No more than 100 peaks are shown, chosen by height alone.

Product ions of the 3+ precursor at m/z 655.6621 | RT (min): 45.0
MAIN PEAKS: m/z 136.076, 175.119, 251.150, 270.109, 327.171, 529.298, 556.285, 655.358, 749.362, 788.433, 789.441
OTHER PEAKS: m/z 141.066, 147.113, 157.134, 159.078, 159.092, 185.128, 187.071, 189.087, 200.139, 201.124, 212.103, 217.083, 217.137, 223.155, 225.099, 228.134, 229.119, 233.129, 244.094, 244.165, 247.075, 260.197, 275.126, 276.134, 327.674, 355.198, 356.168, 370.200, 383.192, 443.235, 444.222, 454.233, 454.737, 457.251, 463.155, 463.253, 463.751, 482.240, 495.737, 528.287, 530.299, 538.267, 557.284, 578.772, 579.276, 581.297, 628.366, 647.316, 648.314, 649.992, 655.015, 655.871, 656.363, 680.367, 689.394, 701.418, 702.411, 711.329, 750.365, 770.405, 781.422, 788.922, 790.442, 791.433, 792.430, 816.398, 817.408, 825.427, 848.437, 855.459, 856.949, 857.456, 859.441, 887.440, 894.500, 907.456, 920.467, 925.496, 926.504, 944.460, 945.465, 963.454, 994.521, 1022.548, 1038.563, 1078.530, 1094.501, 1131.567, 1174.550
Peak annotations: 147.11 (y1+ +K), 260.20 (y2+ +L), 529.30 (y5+ +PGD), 628.37 (y6+ +V), 791.43 (y7+ +Y), 920.47 (y8+ +E), 1078.53 (y10+ +GT), 556.29 (b6+), 327.17 (b7++ +P), 816.40 (b8+ +Y), 887.44 (b9+ +A), 444.22 (b9++), 944.46 (b10+ +G), 1174.55 (b12+ +TE), 1131.57 (y11-H2O+), 648.31 (y12-NH3++), 538.27 (b6-H2O+), 578.77 (b12-H2O++), 528.29 (a6+), 859.44 (a9+), 649.99 (prec-NH3+++), 270.11 (internal-PGD), 383.19 (internal-PGDL), 136.08 (imm(Y)), 327.67 (b7++ iso1), 530.30 (y5+ iso1), 557.28 (b6+ iso1), 579.28 (b12-H2O++ iso1), 792.43 (y7+ iso1), 817.41 (b8+ iso1), 945.47 (b10+ iso1)
Best candidate: SRPSGAPYAGTEYVPGDLK 0.99
Chemical formula: C87H133N23O29
Matched intensity: 39%
Bond coverage: 11 of 18

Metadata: The sample comes from Myxococcus xanthus DK 1622. Sample conditions: strain: DK1622 derivative. Protease used: trypsin. Instrument for these spectra: Q Exactive.